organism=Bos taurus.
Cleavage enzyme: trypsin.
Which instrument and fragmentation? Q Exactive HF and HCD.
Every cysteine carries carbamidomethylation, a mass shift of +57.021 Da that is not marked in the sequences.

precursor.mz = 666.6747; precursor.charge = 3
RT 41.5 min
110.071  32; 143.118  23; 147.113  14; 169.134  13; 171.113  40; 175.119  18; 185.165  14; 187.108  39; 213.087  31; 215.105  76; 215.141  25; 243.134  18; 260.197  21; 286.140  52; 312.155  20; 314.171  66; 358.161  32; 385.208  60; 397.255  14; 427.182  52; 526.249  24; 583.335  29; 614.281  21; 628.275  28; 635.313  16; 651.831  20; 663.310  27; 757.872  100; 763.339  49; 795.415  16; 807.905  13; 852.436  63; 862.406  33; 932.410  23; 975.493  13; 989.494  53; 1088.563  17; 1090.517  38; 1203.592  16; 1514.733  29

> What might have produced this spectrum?
#1 VDVAVPDVDVHGPDWHLK: 99%

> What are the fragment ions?
y1 (147.11), y2 (260.20), y3 (397.26), y4 (583.34), y7 (852.44), y8 (989.49), y9 (1088.56), y11++ (651.83), y13 (1514.73), y13++ (757.87), b2 (215.11), b3 (314.17), b4 (385.21), b8 (795.42), b12 (1203.59), a2 (187.11), int(VA-CO) (143.12), int(VA) (171.11), int(PD) (213.09), int(DVA) (286.14), int(VPD) (312.16), int(PDVD) (427.18), int(PDVDV) (526.25), int(PDVDVH) (663.31), H immonium (110.07)
Probable second peptide in the scan: LEDLVCDVVDR, 2+, precursor 666.83. Ions: y1 (175.12), b2 (243.13), b3 (358.16), y6 (763.34), y7 (862.41), y8 (975.49), y9 (1090.52)